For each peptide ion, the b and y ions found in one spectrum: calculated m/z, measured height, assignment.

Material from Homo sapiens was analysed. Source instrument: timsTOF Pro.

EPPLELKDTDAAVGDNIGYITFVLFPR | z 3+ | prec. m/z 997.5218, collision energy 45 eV
419.240 <40> y3, 437.239 <50> b4,
532.324 <35> y4, 566.282 <60> b5,
631.393 <83> y5, 778.461 <61> y6,
833.402 <42> b16^2, 879.509 <48> y7,
889.944 <68> b17^2, 918.455 <33> b18^2,
992.593 <100> y8, 1056.528 <58> b20^2,
1155.656 <34> y9, 1209.600 <36> b11,
1212.678 <29> y10, 1277.663 <44> y23^2,
1280.637 <24> b12, 1334.205 <63> y24^2,
1611.853 <37> y14

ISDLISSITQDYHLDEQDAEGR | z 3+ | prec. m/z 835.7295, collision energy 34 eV
316.150 <59> b3, 429.234 <56> b4,
460.191 <26> y8^2, 542.318 <64> b5,
629.350 <73> b6, 675.306 <20> y6,
788.337 <88> y13^2, 804.348 <12> y7,
829.467 <34> b8, 838.861 <29> y14^2,
895.403 <43> y15^2, 919.375 <40> y8,
982.435 <100> y17^2, 1032.459 <23> y9,
1038.977 <49> y18^2, 1153.033 <48> y20^2,
1196.549 <31> y21^2

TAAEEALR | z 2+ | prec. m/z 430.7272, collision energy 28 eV
288.203 <12> y2, 359.240 <25> y3,
488.283 <40> y4, 573.251 <6> b6,
617.325 <61> y5, 688.362 <100> y6,
759.400 <32> y7

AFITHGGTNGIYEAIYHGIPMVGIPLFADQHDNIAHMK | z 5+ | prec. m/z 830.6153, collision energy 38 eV
415.212 <13> y3, 483.235 <28> y8^2,
535.275 <22> b11^2, 547.264 <48> y9^2,
570.303 <17> b5, 640.296 <27> y11^2,
681.328 <23> b13^2, 684.346 <19> b7,
713.830 <30> y12^2, 716.846 <20> b14^2,
770.372 <16> y13^2, 773.388 <27> b15^2,
785.394 <17> b8, 818.899 <100> y14^2,
899.437 <24> b9, 923.450 <27> b17^2,
951.960 <32> b18^2, 953.486 <7> y17^2,
956.458 <36> b10, 965.462 <36> y8,
1008.502 <62> b19^2, 1067.532 <38> y19^2,
1069.542 <18> b11, 1122.549 <7> b21^2,
1172.083 <20> b22^2, 1200.594 <26> b23^2,
1208.548 <8> y10, 1636.790 <8> y14

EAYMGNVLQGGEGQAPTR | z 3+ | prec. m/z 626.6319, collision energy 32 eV
373.219 <63> y3, 408.204 <75> y8^2,
444.257 <58> y4, 495.191 <76> b4,
552.212 <43> b5, 572.315 <49> y5,
629.337 <34> y6, 666.255 <36> b6,
758.379 <54> y7, 765.324 <31> b7,
815.401 <48> y8, 872.422 <72> y9,
1000.481 <100> y10, 1120.509 <32> b11